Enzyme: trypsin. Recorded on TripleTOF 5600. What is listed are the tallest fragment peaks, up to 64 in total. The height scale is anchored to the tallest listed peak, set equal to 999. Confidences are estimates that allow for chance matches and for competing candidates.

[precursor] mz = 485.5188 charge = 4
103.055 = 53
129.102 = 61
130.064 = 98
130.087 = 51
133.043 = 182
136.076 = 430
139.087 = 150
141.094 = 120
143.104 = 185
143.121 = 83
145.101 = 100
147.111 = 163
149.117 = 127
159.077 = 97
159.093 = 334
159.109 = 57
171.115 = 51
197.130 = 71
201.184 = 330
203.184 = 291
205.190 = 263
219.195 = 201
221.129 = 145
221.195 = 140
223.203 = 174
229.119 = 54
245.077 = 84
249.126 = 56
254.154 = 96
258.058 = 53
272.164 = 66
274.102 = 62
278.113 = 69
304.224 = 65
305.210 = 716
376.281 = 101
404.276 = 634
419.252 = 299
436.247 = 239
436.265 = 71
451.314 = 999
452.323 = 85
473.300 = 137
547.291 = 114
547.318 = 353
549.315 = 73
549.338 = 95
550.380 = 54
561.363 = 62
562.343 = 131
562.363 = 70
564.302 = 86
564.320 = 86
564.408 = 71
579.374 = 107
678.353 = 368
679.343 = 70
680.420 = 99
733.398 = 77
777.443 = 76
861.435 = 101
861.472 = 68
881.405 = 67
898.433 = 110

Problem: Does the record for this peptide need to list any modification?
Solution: Yes, an iTRAQ 8-plex tag on the N-terminus, carbamidomethylation on C2 and an iTRAQ 8-plex tag on K11.

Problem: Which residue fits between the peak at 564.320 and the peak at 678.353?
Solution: The peaks are 114.033 apart, matching asparagine (N) with residue mass 114.043.

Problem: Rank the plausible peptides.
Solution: {"(itraq8)-VC(cam)NYGLTFTQK(itraq8)": "99%"}

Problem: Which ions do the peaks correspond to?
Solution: y1 (451.31), y2 (579.37), y3 (680.42), b1 (404.28), b2 (564.32), b3 (678.35), b5 (898.43), y2-H2O (561.36), y2-NH3 (562.34), b5-NH3 (881.41), a1 (376.28), imm. C(cam) (133.04), imm. Y (136.08), cleaved tag (305.21)